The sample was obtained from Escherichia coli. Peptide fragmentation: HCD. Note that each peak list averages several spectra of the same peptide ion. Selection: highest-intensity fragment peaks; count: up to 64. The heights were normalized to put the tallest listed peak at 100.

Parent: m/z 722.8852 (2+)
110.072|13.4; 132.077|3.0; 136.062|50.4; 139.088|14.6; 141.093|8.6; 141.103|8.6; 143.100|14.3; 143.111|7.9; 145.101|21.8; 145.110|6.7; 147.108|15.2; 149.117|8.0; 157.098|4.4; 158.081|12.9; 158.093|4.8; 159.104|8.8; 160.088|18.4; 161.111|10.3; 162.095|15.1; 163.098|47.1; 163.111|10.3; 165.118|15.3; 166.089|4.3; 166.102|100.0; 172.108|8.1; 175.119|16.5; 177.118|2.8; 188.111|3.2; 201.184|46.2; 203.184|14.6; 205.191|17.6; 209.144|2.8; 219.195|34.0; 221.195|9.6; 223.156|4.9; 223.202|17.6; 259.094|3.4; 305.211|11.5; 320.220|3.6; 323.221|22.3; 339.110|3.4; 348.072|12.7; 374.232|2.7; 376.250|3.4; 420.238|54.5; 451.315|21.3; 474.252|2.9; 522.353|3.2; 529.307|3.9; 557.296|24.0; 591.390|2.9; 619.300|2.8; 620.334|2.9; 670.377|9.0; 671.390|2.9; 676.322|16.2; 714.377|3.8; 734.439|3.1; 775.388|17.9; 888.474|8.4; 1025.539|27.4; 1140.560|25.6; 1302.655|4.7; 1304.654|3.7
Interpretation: (+304.21)-DHIVGLNC(+57.02)GR
Estimated probability: 0.99
Modifications: an iTRAQ 8-plex tag on the N-terminus and carbamidomethylation on C8
Formula: C53[13C]7H101N20[15N]O18S
Explained intensity: 24%
From protein: Malate synthase A (aceB, P08997)
Location: 267-276
Organism: Escherichia coli
Stretches of unproven order: L6-G9
Peak annotations: y1 175.119 | y5 619.300 | y6 676.322 | y7 775.388 | y8 888.474 | y9 1025.539 | b1 420.238 | b2 557.296 | b3 670.377 | y1-NH3 158.093 | a2 529.307 | precursor-NH3^2+ 714.377 | Imm-H 110.072 | cleaved tag 305.211 | b3 M+1 671.390